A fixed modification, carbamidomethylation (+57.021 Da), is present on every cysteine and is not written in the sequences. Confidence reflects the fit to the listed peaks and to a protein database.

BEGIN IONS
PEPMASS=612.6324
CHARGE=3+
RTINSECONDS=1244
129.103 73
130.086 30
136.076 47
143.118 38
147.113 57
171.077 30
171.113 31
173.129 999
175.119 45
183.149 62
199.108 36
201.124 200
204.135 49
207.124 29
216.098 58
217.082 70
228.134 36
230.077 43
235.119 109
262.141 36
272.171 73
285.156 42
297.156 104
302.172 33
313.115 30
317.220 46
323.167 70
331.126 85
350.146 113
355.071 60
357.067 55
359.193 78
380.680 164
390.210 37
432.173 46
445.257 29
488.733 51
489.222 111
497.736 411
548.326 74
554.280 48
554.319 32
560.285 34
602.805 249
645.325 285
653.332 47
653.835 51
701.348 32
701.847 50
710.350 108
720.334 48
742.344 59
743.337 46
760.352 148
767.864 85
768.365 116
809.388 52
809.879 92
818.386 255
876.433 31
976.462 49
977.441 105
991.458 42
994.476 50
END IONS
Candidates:
- SITDNTPIPHN(deam)GCRPR, probability 0.99
Modified residues: deamidation on N11
Theoretical neutral mass: 1834.8744 Da
Matched intensity: 77%
Backbone bonds with an ion: 11 of 15
Source protein: Small ribosomal subunit protein uS11m (MRPS11, P82912)
Organism: Homo sapiens
Measured neutral mass: 1834.875 Da
Annotation:
175.119	y1
272.171	y2
645.325	y5
323.167	y5^2
760.352	y6
380.680	y6^2
497.736	y8^2
554.280	y9^2
602.805	y10^2
653.332	y11^2
710.350	y12^2
767.864	y13^2
818.386	y14^2
201.124	b2
302.172	b3
977.441	y8-NH3
489.222	y8-NH3^2
701.348	y12-H2O^2
809.388	y14-H2O^2
809.879	y14-NH3^2
173.129	a2
171.113	internal TP-CO
199.108	internal TP
207.124	internal PH-CO
216.098	internal NT
217.082	internal TD
230.077	internal DN
235.119	internal PH
313.115	internal TDN-H2O
331.126	internal TDN
350.146	internal PHN(deam)
432.173	internal TDNT
445.257	internal PIPH
560.285	internal PIPHN(deam)
653.835	y11^2+i
701.847	y12-H2O^2+i
768.365	y13^2+i

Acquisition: Source organism: Homo sapiens. Precursor fragmentation: HCD.